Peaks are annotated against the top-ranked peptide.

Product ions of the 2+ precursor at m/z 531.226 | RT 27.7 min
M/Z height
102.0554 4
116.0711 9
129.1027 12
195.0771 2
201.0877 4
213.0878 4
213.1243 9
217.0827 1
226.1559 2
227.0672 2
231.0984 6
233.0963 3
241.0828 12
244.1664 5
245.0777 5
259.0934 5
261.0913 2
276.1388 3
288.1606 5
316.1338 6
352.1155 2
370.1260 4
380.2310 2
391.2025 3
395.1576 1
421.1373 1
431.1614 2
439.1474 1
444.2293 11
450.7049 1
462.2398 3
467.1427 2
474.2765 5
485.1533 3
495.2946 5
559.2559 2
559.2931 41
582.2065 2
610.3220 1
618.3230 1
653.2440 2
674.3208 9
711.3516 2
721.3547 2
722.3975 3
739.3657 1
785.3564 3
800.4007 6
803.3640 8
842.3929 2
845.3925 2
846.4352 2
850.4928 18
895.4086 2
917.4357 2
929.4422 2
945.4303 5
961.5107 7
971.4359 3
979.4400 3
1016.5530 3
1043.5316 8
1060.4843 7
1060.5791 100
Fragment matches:
- 102.0554: a1
- 116.0711: y1
- 226.1559: y2-H2O
- 231.0984: a2
- 241.0828: b2-H2O
- 244.1664: y2
- 259.0934: b2
- 316.1338: internal PAM[+15.9949]
- 370.1260: b3-H2O
- 391.2025: y3
- 431.1614: internal DPAM[+15.9949]
- 444.2293: y4-H2O
- 462.2398: y4
- 485.1533: b4-H2O
- 495.2946: y5-CH4SO
- 559.2931: y5
- 582.2065: b5-H2O
- 610.3220: y6-CH4SO
- 653.2440: b6-H2O
- 674.3208: y6
- 739.3657: y7-CH4SO
- 785.3564: y7-H2O
- 803.3640: y7
Shortlist:
1. EEEDPAM[+15.9949]KP: 99%
Formula: C43H68N10O19S | Share of listed intensity explained: 37% | Bond coverage: 7 of 8 | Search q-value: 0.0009 | From protein: Tight junction protein 1 (TJP1, Q07157) | Organism: Homo sapiens | Residues the ladder does not order: none

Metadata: The sample was prepared from Homo sapiens. Sample details: strain: HCT116; material: colon cancer cells. Which protease was used? None; the peptides were measured undigested. Which instrument? Orbitrap Fusion Lumos.